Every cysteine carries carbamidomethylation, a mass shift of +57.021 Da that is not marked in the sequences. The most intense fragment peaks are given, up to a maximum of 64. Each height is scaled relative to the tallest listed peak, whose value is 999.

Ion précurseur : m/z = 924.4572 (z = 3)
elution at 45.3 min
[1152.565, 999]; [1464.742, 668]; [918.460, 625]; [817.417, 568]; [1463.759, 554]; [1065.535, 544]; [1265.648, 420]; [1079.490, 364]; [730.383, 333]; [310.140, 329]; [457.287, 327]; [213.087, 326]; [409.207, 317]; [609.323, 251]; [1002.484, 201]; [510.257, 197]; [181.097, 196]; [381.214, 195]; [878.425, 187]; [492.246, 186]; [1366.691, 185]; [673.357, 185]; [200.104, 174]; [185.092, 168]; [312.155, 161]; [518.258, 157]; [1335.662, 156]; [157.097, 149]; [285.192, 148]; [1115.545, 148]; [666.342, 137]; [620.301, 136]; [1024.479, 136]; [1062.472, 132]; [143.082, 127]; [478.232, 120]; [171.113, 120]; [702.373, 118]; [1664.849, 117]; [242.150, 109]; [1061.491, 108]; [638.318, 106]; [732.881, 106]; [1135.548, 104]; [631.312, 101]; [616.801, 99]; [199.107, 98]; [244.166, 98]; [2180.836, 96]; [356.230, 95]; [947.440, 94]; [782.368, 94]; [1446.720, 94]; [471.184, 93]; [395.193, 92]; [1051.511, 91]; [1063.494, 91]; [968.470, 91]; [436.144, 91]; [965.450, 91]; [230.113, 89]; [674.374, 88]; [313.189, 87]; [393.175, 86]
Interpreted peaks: y2 +PK 244.166, y4 +GR 457.287, y6 +SE 673.357, y7 +G 730.383, y8 +S 817.417, y8^2 409.207, y9 +T 918.460, y10 +F 1065.535, y11 +S 1152.565, y12 +L 1265.648, y13 +T 1366.691, y14 +P 1463.759, y16 +SN 1664.849, b2 +AA 143.082, b3 +S 230.113, b7 638.318, y11-NH3 1135.548, y14-NH3 1446.720, b7-H2O 620.301, int. VG 157.097, int. PT-CO 171.113, int. PT-H2O 181.097, int. SP 185.092, int. PT 199.107, int. PD 213.087, int. PPD 310.140, int. PDV 312.155, int. FTSG 393.175, int. PPDVT 510.257, int. PPDVTV 609.323
Proposed peptide: AASPPDVTVGPDSNPTLSFTSGSEGRPK (firm, 99%)
Formula: C118H187N33O44
Theoretical neutral mass: 2770.3410 Da
Precursor error: +3.2 ppm
Protein match: Alpha-aminoadipate reductase (MMYC01_203516, A0A175W7A4)
Species: Madurella mycetomatis
Order not shown by the fragments: P4-V7, T8-D12, S13-N14, S23-E24, G25-R26, P27-K28

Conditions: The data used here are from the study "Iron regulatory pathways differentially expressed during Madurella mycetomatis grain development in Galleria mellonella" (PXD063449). Organism: Madurella mycetomatis. Sample conditions: strain: MM55; material: mycelia; treatment: iron limitation; time: 7 days; medium: iron-deplete yeast nitrogen base with glucose and glutamine, pH 6.5; extract: SDS lysate, FASP tryptic digest. enzyme=trypsin. Measured on Q Exactive (HCD).